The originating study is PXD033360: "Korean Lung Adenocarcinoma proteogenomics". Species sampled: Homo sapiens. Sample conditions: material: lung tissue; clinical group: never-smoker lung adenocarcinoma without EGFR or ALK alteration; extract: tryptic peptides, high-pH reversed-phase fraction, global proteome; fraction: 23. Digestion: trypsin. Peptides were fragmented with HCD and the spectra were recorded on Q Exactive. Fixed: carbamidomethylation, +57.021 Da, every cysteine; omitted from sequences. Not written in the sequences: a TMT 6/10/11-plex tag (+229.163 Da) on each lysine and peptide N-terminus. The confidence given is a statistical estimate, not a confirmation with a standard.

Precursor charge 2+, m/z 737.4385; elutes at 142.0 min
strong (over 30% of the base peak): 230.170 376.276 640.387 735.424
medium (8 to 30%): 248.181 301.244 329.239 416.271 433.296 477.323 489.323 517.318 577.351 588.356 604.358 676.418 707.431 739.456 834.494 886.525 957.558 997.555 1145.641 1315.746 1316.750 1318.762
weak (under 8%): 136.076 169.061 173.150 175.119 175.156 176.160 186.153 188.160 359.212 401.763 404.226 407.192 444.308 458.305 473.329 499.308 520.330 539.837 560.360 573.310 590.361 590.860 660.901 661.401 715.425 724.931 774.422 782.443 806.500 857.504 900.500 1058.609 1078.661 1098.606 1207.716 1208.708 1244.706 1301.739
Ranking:
#1 VSTAFVYTK: secure
Mods: only the fixed ones | Formula: C64[13C]8H114N12[15N]2O18 | Calculated mass: 1472.8645 Da | Precursor error: -1.4 ppm | Bond coverage: 8 of 8 | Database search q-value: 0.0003 | Protein: Apolipoprotein B-100 (APOB, P04114) | Position in protein: 3704-3712 | Order not shown by the fragments: none
Matched peaks: Y immonium = 136.076, cleaved tag = 230.170, a1 = 301.244, b1 = 329.239, y1 = 376.276, int STAF = 407.192, b2 = 416.271, y2 = 477.323, a3 = 489.323, b3-H2O = 499.308, b3 = 517.318, a4 = 560.360, b4 = 588.356, y3 = 640.387, a5 = 707.431, b5 = 735.424, y4 = 739.456, a6 = 806.500, b6 = 834.494, y5 = 886.525, y6 = 957.558, b7 = 997.555, y7 = 1058.609, b8 = 1098.606, y8 = 1145.641